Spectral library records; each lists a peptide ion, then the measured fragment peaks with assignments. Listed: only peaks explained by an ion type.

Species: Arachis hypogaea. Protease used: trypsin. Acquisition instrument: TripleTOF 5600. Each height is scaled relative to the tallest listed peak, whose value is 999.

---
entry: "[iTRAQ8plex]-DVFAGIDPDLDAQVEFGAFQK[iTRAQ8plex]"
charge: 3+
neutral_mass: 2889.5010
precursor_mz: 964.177
ions:
  305.210: 181  # whole tag
  420.240: 652  # b1
  451.315: 332  # y1
  519.312: 349  # b2
  562.352: 148  # y2-NH3
  579.373: 152  # y2
  666.365: 365  # b3
  737.410: 334  # b4
  794.438: 631  # b5
  797.475: 169  # y4
  854.488: 166  # y5
  907.517: 381  # b6
  1001.583: 374  # y6
  1022.549: 999  # b7
  1130.622: 429  # y7
  1229.695: 230  # y8
  1347.708: 172  # b10
  1462.738: 164  # b11
Estimated confidence: confident, 99%

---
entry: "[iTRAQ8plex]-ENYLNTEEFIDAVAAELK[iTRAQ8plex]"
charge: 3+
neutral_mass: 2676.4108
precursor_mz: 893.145
ions:
  102.055: 52  # Imm-E
  136.077: 77  # Imm-Y
  187.070: 52  # int. DA
  198.087: 80  # int. NT-H2O
  213.086: 53  # int. TE-H2O
  216.098: 71  # int. NT
  229.119: 108  # int. ID
  231.098: 112  # int. TE
  233.165: 141  # int. FI-CO
  249.123: 88  # int. EF-CO
  261.159: 65  # int. FI
  277.118: 51  # int. EF
  286.139: 52  # int. DAV
  300.157: 75  # int. IDA
  305.211: 105  # whole tag
  376.188: 185  # int. FID
  434.254: 316  # b1
  451.315: 710  # y1
  474.179: 68  # int. NTEE
  548.294: 470  # b2
  564.396: 453  # y2
  683.360: 193  # a3
  693.440: 271  # y3
  711.360: 851  # b3
  764.482: 420  # y4
  824.445: 859  # b4
  835.514: 599  # y5
  934.588: 147  # y6
  938.490: 814  # b5
  1021.516: 237  # b6-H2O
  1039.535: 238  # b6
  1120.650: 93  # y8
  1150.572: 54  # b7-H2O
  1168.578: 424  # b7
  1279.609: 63  # b8-H2O
  1297.619: 999  # b8
  1444.684: 109  # b9
  1557.782: 62  # b10
Estimated confidence: confident, 99%